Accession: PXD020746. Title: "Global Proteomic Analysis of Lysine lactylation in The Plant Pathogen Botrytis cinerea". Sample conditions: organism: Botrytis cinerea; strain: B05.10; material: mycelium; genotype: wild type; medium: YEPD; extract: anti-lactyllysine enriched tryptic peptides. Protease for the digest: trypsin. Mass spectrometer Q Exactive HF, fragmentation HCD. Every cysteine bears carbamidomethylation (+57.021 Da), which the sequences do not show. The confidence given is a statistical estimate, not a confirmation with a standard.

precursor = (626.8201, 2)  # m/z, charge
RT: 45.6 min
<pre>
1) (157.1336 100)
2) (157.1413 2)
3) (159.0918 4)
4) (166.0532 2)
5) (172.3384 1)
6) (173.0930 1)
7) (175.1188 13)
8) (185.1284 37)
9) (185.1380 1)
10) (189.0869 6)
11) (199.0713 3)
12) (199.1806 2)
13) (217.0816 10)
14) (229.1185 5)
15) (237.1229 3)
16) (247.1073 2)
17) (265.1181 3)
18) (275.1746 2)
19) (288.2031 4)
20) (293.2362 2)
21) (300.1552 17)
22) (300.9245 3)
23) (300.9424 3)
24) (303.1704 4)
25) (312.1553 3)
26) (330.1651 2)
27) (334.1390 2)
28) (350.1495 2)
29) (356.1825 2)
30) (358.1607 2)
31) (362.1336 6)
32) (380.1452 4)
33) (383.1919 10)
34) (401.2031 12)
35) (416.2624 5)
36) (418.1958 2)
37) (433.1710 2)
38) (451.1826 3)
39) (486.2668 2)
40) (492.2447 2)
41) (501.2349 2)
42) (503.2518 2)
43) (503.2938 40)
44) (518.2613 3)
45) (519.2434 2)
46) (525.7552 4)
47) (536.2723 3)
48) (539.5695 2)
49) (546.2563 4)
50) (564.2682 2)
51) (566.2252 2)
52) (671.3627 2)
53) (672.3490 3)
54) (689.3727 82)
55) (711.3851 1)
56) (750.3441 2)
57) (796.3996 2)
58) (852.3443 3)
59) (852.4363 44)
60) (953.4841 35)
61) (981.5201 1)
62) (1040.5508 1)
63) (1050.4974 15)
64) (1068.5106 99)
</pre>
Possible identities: {"AIDTYWSQLR": "low, 50%", "ALDTYWSQLR": "low, 50%"}
Assigned peaks (top candidate): a2 = 157.13 | imm. W = 159.09 | y1 = 175.12 | b2 = 185.13 | internal DT-CO = 189.09 | internal DT-H2O = 199.07 | internal DT = 217.08 | internal ID = 229.12 | internal TY-CO = 237.12 | internal TY-H2O = 247.11 | internal TY = 265.12 | y2 = 288.20 | b3 = 300.16 | internal IDT-H2O = 312.16 | internal IDT = 330.17 | internal YW = 350.15 | internal DTY-H2O = 362.13 | internal DTY = 380.15 | b4-H2O = 383.19 | b4 = 401.20 | y3 = 416.26 | y4-NH3 = 486.27 | y4 = 503.29 | y8-H2O²⁺ = 525.76 | a5 = 536.27 | b5-H2O = 546.26 | b5 = 564.27 | internal DTYW = 566.23 | y5-H2O = 671.36 | y5-NH3 = 672.35 | y5 = 689.37 | b6 = 750.34 | y6 = 852.44 | y7 = 953.48 | y8-H2O = 1050.50 | y8 = 1068.51